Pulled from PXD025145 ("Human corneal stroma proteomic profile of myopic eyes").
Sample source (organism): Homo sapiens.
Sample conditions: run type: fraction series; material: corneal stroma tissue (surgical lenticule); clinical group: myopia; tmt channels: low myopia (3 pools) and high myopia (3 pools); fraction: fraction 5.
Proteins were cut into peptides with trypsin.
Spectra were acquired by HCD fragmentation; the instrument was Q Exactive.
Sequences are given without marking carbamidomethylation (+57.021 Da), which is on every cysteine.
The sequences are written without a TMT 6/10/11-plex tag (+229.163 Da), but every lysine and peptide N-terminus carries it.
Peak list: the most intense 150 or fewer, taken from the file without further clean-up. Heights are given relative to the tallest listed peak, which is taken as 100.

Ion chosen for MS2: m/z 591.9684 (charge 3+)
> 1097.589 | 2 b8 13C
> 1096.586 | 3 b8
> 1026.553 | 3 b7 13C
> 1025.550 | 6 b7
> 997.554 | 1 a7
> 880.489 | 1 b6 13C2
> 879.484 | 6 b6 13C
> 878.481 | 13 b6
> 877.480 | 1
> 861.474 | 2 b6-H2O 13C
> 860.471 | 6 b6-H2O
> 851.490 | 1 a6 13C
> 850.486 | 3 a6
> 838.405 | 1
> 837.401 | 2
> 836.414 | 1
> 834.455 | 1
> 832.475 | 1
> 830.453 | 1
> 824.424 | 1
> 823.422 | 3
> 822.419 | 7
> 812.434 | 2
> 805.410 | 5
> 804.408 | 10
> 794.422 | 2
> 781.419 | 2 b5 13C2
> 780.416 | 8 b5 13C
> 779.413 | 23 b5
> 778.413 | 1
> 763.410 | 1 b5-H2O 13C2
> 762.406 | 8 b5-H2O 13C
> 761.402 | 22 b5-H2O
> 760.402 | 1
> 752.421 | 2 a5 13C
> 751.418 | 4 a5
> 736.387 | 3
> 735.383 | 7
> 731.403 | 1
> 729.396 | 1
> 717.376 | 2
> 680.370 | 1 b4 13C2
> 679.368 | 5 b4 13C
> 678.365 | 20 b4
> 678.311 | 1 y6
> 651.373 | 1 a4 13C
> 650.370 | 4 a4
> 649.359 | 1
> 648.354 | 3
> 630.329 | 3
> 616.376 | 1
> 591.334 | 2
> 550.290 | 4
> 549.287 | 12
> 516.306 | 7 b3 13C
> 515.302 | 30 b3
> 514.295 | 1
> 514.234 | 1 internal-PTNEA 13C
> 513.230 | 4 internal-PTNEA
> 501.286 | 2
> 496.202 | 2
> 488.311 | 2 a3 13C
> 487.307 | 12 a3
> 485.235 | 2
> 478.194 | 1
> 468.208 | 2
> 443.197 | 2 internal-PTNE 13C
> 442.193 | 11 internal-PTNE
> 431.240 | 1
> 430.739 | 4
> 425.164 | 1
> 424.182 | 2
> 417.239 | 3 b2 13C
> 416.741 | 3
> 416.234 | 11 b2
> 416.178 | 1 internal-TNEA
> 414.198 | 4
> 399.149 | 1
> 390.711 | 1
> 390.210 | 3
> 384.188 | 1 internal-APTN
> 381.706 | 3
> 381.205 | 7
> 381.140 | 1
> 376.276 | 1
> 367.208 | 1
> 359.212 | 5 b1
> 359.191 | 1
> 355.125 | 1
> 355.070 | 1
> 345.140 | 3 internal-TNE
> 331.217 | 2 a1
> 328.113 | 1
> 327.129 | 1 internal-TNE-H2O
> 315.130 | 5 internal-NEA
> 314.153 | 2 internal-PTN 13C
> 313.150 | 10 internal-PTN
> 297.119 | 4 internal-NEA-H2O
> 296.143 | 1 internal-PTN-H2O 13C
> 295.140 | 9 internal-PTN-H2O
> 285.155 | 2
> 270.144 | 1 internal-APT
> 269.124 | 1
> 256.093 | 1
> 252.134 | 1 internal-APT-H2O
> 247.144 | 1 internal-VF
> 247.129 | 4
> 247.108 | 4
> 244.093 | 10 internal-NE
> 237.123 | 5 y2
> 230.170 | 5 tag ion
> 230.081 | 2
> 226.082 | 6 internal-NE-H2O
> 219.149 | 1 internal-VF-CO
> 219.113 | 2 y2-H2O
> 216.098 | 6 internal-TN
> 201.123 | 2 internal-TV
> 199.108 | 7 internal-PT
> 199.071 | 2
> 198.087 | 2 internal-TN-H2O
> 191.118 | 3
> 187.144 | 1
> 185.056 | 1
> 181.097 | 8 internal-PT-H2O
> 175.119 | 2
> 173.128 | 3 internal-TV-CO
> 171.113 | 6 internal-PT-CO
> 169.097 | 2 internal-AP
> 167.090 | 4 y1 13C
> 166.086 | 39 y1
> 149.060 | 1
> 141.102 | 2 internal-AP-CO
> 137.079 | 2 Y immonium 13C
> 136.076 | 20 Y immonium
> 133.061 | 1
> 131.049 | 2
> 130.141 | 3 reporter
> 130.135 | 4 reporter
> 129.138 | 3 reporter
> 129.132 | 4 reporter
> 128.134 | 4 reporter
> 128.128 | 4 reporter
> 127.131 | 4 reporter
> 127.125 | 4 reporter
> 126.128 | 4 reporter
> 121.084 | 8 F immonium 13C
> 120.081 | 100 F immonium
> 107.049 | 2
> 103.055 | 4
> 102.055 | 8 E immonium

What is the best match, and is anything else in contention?
1. EGVYTVFAPTNEAF | near certain, 99%

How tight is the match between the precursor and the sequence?
Theoretical m/z 591.9681; mass error +0.5 ppm.